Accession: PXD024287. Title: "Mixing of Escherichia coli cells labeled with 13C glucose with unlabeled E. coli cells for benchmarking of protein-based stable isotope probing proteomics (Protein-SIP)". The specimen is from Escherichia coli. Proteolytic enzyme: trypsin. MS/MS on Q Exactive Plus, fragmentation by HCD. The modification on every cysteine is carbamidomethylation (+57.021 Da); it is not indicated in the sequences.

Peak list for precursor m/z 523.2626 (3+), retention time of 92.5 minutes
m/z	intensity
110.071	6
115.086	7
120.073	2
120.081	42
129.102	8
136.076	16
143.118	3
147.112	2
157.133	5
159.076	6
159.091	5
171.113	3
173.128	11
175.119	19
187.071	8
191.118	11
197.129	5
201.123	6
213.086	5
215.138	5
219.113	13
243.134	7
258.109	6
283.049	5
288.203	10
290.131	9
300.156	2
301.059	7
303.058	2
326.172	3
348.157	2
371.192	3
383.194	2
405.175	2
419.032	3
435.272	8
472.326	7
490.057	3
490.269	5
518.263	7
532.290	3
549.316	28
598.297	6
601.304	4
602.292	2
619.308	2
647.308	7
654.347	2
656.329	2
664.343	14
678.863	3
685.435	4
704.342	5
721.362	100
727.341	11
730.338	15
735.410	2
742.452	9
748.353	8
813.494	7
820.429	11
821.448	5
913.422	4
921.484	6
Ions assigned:
- y1 +R, 175.119
- y2 +L, 288.203
- y3 +F, 435.272
- y4 +N, 549.316
- y5 +D, 664.343
- y6 +G, 721.362
- y7 +V, 820.429
- y8 +T, 921.484
- b2 +FA, 219.113
- b3 +E, 348.157
- b4 +G, 405.175
- b5 +L, 518.263
- b6 +E, 647.308
- b7 +T, 748.353
- y4-NH3, 532.290
- y6-NH3, 704.342
- b7-H2O, 730.338
- a2, 191.118
- a5, 490.269
- a6, 619.308
- int GL-CO, 143.118
- int EG-CO, 159.076
- int GL, 171.113
- int TV-CO, 173.128
- int EG, 187.071
- int TV, 201.123
- int LE-CO, 215.138
- int LE, 243.134
- int AEG, 258.109
- int EGL, 300.156
- int AEGL, 371.192
- imm. F, 120.081
Possible identities: {"FAEGLETVGDNFLR": 0.99}
Modified residues: none | Chemical formula: C70H106N18O23 | Theoretical neutral mass: 1566.7678 Da | Precursor error: -1.2 ppm | Share of listed intensity explained: 70% | Bonds covered: 12 of 13 | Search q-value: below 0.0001 | Protein match: 3-deoxy-manno-octulosonate cytidylyltransferase (kdsB, P04951) | Position in protein: 167-180 | Taxon: Escherichia coli | Neutral mass: 1566.766 Da